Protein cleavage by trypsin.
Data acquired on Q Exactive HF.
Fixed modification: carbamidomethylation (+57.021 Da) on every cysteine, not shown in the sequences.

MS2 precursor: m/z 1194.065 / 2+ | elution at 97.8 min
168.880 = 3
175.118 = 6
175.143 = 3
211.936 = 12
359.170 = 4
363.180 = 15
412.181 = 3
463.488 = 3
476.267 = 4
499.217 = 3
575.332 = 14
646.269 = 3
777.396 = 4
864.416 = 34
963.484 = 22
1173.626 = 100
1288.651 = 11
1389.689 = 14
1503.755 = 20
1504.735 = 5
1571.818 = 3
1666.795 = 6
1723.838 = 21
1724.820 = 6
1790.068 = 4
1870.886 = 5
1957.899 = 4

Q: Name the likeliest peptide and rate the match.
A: {"AAASESFGYNTDPIVSSDVIGMR": "near certain"}

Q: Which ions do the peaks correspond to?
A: y1 (175.118) | y3 (363.180) | b5-H2O (412.181) | y4 (476.267) | b6-H2O (499.217) | y5 (575.332) | y7 (777.396) | y8 (864.416) | y9 (963.484) | y11 (1173.626) | y12 (1288.651) | y13 (1389.689) | y14 (1503.755) | y15 (1666.795) | y16 (1723.838) | y17 (1870.886) | y18 (1957.899)

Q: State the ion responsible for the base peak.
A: mz=1173.626; ion=y11; description=the last 11 residues (PIVSSDVIGMR), charge 1+

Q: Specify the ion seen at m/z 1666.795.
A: Ion: y15. m/z: 1666.795. Corresponds to the last 15 residues (YNTDPIVSSDVIGMR), charge 1+.

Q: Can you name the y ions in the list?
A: y1, y3, y4, y5, y7, y8, y9, y11, y12, y13, y14, y15, y16, y17 and y18.